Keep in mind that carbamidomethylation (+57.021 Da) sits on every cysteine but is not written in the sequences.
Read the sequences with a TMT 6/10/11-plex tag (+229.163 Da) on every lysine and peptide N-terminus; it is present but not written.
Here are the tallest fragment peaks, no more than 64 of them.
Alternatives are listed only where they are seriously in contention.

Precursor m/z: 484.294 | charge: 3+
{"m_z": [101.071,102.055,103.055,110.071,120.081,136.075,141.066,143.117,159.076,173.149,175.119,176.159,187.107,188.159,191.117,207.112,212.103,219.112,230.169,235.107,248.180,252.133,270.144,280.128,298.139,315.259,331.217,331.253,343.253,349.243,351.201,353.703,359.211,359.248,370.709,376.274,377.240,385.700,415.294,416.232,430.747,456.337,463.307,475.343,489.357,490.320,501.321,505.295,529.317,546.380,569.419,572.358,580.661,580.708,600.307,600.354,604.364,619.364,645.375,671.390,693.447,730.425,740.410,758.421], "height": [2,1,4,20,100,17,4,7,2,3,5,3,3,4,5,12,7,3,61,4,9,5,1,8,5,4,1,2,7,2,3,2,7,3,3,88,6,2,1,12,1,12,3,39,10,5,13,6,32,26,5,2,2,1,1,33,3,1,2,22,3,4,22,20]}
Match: EGIAASFAVK (confidence 99%)
Formula: C61[13C]8H113N13[15N]2O18
Share of listed intensity explained: 73%
From protein: eIF5-mimic protein 1 (Bzw2, Q91VK1)
Protein positions: 180-189
Precursor neutral mass: 1449.860 Da
Order not shown by the fragments: none
Labelled peaks:
120.081: imm F
376.274: y1
230.169: cleaved tag
475.343: y2
600.354: b4
529.317: b3
546.380: y3
671.390: b5
740.410: b6-18
758.421: b6
501.321: a3
416.232: b2
207.112: int(SF-28)
359.211: b1
191.117: int(FA-28)
730.425: a6
235.107: int(SF)
141.066: int(AS-18)
219.112: int(FA)
693.447: y4
359.248: y1-17
572.358: a4
159.076: int(AS)
331.217: a1
102.055: imm E

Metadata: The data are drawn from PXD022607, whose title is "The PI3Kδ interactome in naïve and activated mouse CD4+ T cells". The material is from Mus musculus. Recorded for this sample: material: CD4+ T cell blasts; extract: streptavidin affinity purification; mixed: p110δ-AviTag vs control pull-down, unstimulated vs TCR-stimulated. enzyme=trypsin. Recorded with HCD fragmentation (instrument: Q Exactive Plus).